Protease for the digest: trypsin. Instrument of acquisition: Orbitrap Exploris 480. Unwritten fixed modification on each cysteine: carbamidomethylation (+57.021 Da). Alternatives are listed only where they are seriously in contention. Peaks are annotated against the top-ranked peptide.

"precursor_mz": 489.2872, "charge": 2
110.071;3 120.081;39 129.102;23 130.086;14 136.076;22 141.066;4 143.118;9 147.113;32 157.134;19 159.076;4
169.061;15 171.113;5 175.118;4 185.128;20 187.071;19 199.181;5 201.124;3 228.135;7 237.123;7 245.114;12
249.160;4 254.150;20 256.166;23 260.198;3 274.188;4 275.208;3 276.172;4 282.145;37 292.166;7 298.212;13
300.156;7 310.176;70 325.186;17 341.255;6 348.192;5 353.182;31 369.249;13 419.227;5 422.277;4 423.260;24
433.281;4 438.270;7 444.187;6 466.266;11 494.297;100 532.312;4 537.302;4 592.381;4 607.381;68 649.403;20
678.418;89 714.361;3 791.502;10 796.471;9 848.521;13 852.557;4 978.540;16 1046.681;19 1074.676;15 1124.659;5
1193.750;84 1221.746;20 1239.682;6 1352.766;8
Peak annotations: y1 +K (147.113), y2 +Y (310.176), y3 +L (423.260), y4 +A (494.297), y5 +I (607.381), y6 +A (678.418), y7 +L (791.502), y8 +G (848.521), b2 +EG (187.071), b3 +L (300.156), y1-H2O (129.102), y1-NH3 (130.086), y2-H2O (292.166), b2-H2O (169.061), b3-H2O (282.145), b4-H2O (353.182), b5-H2O (466.266), b6-H2O (537.302), a2 (159.076), internal GL-CO (143.118), internal LA-CO (157.134), internal GL (171.113), internal LA (185.128), internal AIA (256.166), internal LAI (298.212), internal ALY (348.192), internal LAIA (369.249), immonium Y (136.076)
Proposed peptide: EGLAIALYK (0.99)
Mods: none
Molecular formula: C46H76N10O13
Calculated monoisotopic mass: 976.5593 Da
Measured neutral mass: 976.560 Da